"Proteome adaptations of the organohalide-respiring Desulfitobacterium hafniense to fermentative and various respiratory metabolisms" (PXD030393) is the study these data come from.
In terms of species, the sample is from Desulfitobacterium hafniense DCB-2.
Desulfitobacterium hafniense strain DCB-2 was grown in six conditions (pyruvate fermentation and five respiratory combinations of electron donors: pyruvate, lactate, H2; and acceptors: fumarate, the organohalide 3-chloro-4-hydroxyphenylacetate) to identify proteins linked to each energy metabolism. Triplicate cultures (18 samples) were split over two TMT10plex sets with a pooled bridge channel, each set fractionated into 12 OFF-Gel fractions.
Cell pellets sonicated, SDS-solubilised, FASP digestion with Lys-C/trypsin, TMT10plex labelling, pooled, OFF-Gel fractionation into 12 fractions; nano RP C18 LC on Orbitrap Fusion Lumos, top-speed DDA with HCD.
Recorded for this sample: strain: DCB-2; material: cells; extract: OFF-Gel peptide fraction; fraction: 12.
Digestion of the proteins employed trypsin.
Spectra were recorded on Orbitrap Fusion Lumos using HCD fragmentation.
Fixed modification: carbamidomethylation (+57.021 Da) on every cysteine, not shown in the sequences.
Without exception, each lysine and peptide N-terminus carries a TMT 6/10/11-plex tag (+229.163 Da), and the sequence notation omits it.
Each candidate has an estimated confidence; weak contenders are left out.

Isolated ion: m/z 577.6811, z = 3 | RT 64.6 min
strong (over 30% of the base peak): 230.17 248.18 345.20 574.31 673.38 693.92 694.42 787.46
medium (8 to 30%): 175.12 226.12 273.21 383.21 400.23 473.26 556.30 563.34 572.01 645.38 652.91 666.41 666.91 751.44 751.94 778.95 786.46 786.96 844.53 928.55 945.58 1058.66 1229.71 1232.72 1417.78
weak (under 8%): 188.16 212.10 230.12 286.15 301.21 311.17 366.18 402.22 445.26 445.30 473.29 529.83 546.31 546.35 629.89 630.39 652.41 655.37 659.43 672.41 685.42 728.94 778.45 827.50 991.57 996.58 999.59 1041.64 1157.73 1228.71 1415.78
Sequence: N[Deamidated]GATVLTSKPQR (near certain, 99%)
Elemental formula: C69[13C]8H133N19[15N]2O23
Calculated monoisotopic mass: 1730.0092 Da
Precursor mass error: +7.1 ppm
Taxon: Desulfitobacterium hafniense
Order not shown by the fragments: S8-K9, P10-Q11
Ion assignments:
ion	m/z
y1	175.12
y3	400.23
y5	844.53
y6	945.58
y6++	473.29
y7	1058.66
y7++	529.83
y8	1157.73
y9++	629.89
y11++	693.92
b1	345.20
b2	402.22
b3	473.26
b4	574.31
b5	673.38
b6	786.46
b9++	666.41
y2-NH3	286.15
y3-NH3	383.21
y5-NH3	827.50
y6-NH3	928.55
y7-NH3	1041.64
b4-H2O	556.30
b5-H2O	655.37
a3	445.26
a4	546.31
a5	645.38
internal GAT-H2O	212.10
internal PQ	226.12
internal GAT	230.12
internal SK	445.30
internal TSK	546.35
internal LTSK	659.43
cleaved tag	230.17
y9++ 13C	630.39
b9++ 13C	666.91